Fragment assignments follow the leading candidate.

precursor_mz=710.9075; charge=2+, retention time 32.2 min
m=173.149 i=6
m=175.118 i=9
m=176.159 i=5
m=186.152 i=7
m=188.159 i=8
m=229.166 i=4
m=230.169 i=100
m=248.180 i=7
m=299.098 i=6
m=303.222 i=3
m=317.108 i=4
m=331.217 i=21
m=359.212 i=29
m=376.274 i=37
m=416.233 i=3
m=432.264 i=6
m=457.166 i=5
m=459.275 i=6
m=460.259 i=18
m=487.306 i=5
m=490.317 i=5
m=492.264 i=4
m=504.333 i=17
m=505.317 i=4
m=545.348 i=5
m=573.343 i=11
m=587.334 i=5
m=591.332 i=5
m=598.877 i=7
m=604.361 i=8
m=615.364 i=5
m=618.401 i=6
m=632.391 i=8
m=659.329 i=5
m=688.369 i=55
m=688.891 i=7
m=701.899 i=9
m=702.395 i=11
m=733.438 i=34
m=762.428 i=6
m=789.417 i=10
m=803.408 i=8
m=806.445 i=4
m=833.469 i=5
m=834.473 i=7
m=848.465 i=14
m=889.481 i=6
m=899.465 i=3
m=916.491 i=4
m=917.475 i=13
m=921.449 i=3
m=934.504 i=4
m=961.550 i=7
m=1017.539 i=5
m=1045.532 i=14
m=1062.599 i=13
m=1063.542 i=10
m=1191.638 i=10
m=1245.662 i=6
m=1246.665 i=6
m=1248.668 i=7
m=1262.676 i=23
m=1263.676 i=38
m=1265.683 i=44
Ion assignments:
376.27,y1 +K(tmt)
505.32,y2 +E
618.40,y3 +L
834.47,y5 +SE
331.22,b1 +(tmt)-T
459.28,b2 +Q
587.33,b3 +Q
803.41,b5 +SE
916.49,b6 +L
1045.53,b7 +E
487.31,y2-H2O
899.47,b6-NH3
303.22,a1
1017.54,a7
701.90,precursor-H2O++
702.40,precursor-NH3++
230.17,cleaved tag
Rank 1: (tmt)-TQQSELEK(tmt) - 0.99
Formula: C55[13C]8H107N13[15N]2O21
Precursor mass error: +2.1 ppm
Share of listed intensity explained: 32%
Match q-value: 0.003
Source protein: Muscle-specific protein 300 kDa (Msp300, M9MRD1)
Protein's organism: Drosophila melanogaster

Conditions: Origin (species): Drosophila melanogaster. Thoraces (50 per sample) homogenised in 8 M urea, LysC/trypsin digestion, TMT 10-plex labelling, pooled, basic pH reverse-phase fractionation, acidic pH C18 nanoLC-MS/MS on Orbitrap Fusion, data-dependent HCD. Experimental condition: run type: fraction series; strain: w1118; material: thorax (skeletal muscle), male; mixed conditions: age 1 week and 8 weeks; fraction: 3. Proteins were proteolysed with trypsin. How were the spectra acquired? On Orbitrap Fusion, using HCD.